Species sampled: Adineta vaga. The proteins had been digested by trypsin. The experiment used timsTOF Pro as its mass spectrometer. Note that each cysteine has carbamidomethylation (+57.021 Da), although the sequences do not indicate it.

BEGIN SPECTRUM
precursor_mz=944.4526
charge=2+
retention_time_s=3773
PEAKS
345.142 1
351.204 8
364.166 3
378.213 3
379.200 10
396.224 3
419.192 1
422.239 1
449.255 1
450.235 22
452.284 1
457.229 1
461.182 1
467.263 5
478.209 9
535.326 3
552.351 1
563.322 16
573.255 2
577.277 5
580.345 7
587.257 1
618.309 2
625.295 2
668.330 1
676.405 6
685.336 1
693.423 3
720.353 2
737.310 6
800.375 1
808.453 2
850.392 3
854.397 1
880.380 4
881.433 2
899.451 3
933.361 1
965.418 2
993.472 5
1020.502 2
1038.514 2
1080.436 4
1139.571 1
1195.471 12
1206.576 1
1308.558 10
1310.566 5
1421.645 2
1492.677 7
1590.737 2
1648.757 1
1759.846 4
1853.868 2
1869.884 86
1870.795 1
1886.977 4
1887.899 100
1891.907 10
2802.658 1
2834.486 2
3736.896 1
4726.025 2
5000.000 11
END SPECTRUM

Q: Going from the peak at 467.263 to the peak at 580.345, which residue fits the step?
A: The distance between the peaks is 113.082, which fits the residue mass of leucine or isoleucine (L/I), 113.084.

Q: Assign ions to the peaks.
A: 364.166 is y3 +CGK | 478.209 is y4 +N | 577.277 is y5 +V | 737.310 is y6 +C | 850.392 is y7 +L | 965.418 is y8 +D | 1080.436 is y9 +D | 1195.471 is y10 +D | 1308.558 is y11 +I | 1421.645 is y12 +I | 1492.677 is y13 +A | 1759.846 is y16 +PAV | 396.224 is b4 | 467.263 is b5 +A | 580.345 is b6 +I | 693.423 is b7 +I | 808.453 is b8 +D | 1038.514 is b10 +DD | 461.182 is y4-NH3 | 378.213 is b4-H2O | 379.200 is b4-NH3 | 449.255 is b5-H2O | 450.235 is b5-NH3 | 563.322 is b6-NH3 | 676.405 is b7-NH3 | 1020.502 is b10-H2O | 552.351 is a6 | 1887.899 is prec | 452.284 is internal PAVAI | 457.229 is internal IIDD

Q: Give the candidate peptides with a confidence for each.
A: QPAVAIIDDDLCVNCGK
Probability correct: 0.99

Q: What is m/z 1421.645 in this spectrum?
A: The peak at m/z 1421.645 belongs to y12, i.e. the last 12 residues (IIDDDLCVNCGK), charge 1+.

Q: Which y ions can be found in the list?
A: y3, y4, y5, y6, y7, y8, y9, y10, y11, y12, y13 and y16.